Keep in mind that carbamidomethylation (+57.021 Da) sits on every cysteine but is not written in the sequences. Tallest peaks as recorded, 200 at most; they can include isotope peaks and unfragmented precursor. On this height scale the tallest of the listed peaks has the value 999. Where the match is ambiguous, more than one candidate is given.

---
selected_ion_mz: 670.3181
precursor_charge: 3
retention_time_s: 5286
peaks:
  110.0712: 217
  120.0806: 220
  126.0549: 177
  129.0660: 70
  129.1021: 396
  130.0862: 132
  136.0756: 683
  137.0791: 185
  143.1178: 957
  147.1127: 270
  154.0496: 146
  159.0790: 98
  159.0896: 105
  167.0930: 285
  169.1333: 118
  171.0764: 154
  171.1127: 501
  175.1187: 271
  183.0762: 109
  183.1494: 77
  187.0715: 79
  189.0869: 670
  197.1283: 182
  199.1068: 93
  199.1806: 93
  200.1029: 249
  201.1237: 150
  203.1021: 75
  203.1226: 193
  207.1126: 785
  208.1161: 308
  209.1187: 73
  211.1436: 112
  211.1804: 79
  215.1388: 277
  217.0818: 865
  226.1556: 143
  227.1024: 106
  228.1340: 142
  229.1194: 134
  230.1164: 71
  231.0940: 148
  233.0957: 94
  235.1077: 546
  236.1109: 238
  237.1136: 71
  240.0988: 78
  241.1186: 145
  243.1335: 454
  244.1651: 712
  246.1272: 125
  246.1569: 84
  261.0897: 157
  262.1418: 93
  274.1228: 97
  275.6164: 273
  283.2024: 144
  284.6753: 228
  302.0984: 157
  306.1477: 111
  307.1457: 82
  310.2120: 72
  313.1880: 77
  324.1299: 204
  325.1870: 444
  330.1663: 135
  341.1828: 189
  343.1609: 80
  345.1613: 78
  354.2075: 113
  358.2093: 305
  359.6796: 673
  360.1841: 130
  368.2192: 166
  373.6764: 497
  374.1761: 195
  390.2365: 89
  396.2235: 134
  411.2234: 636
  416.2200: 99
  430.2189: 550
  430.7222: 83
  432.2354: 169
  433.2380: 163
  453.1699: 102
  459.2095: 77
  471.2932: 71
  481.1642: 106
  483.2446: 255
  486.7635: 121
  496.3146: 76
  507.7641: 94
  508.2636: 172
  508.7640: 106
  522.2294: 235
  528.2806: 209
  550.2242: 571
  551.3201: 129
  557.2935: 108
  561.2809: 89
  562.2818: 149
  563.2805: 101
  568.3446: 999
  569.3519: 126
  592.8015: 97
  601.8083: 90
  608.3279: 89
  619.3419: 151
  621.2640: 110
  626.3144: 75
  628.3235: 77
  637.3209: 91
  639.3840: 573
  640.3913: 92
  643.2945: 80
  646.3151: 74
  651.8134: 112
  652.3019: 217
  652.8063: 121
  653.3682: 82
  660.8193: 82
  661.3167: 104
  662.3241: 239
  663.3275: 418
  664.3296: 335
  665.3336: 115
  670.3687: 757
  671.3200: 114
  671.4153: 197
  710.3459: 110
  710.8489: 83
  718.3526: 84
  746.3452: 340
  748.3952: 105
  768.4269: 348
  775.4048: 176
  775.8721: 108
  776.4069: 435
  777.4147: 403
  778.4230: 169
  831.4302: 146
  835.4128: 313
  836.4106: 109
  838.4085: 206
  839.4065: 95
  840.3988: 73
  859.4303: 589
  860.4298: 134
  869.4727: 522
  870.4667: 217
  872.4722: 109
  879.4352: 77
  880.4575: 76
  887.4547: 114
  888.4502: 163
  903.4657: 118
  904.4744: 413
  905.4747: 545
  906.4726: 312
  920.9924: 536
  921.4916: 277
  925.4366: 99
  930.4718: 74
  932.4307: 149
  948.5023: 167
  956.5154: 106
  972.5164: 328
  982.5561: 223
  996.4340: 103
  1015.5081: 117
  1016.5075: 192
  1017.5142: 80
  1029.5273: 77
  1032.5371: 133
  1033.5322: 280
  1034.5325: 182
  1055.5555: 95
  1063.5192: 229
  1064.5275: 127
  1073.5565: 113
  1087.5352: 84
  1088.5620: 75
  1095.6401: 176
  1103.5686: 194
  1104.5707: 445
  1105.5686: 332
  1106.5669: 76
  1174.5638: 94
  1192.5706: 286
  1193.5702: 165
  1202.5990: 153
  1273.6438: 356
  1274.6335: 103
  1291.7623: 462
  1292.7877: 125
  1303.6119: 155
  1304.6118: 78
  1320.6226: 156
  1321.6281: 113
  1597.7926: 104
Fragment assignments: 147.1127 (y1 +K), 262.1418 (y2 +D), 390.2365 (y3 +K), 619.3419 (y5 +TQ), 835.4128 (y7 +SE), 948.5023 (y8 +L), 1063.5192 (y9 +D), 1192.5706 (y10 +E), 1320.6226 (y11 +Q), 660.8193 (y11(2+)), 710.3459 (y12(2+) +V), 775.8721 (y13(2+) +M), 840.3988 (y14(2+) +E), 217.0818 (b2 +SE), 330.1663 (b3 +L), 459.2095 (b4 +E), 129.1021 (y1-18), 130.0862 (y1-17), 1174.5638 (y10-18), 1303.6119 (y11-17), 651.8134 (y11-18(2+)), 652.3019 (y11-17(2+)), 189.0869 (a2), 652.8063 (y11-17(2+) isotope), 661.3167 (y11(2+) isotope), 710.8489 (y12(2+) isotope), 836.4106 (y7 isotope), 1064.5275 (y9 isotope), 1193.5702 (y10 isotope), 1304.6118 (y11-17 isotope), 1321.6281 (y11 isotope)
Possible peptides:
1. SELEMVQEDLSETQKDK	90%
Modifications: none
Chemical formula: C82H137N21O35S
Error: +0.9 ppm
Backbone bonds with an ion: 13 of 16
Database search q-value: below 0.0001
Source protein: Golgin subfamily A member 3 (Golga3, P55937)
Position in protein: 1326-1342
Species: Mus musculus
Precursor neutral mass: 2007.932 Da
Residues whose order the peaks leave open: S1-E2, S11-E12, T13-Q14
Probably mixed in: AYAQQLTEWAR, 2+, precursor 668.84. Ions: 175.1187 (y1), 235.1077 (b2), 246.1569 (y2), 432.2354 (y3), 561.2809 (y4), 662.3241 (y5), 775.4048 (y6), 903.4657 (y7)

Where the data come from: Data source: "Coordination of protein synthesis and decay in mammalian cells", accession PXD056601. This sample is of Mus musculus origin. The digest was prepared with trypsin. Tandem mass spectra were obtained on Orbitrap Exploris 480 by means of HCD fragmentation.